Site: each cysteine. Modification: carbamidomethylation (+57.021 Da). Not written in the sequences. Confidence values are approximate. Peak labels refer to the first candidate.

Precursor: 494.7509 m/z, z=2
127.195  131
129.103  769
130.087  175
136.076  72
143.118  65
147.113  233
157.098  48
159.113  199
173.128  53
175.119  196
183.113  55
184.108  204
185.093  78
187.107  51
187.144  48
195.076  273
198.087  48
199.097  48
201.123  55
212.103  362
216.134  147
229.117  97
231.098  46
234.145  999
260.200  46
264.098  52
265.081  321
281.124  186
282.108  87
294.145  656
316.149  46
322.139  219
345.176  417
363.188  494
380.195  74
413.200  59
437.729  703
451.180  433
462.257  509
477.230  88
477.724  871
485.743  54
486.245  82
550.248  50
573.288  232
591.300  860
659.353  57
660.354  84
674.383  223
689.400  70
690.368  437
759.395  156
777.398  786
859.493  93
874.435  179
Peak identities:
mz,ion
129.10,y1-18
130.09,y1-17
147.11,y1
157.10,internal-PS-28
159.11,internal-SV-28
184.11,a2
185.09,internal-PS
187.11,internal-SV
195.08,b2-17
201.12,internal-VE-28
212.10,b2
216.13,y2-18
229.12,internal-VE
234.15,y2
281.12,b3-18
282.11,b3-17
316.15,internal-SVE
345.18,y3-18
363.19,y3
380.20,b4-18
437.73,y8^2
462.26,y4
485.74,p-18^2
573.29,y5-18
591.30,y5
690.37,y6
759.40,y7-18
777.40,y7
First choice: NPSVEVESK (prob. 0.99)
Modifications: none
Calculated monoisotopic mass: 987.4873 Da
Matched intensity: 67%
Precursor neutral mass: 987.487 Da
Termini: one end was not made by the enzyme
Residues the ladder does not order: none

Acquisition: The enzyme used for digestion was trypsin. How were the ions fragmented? By HCD.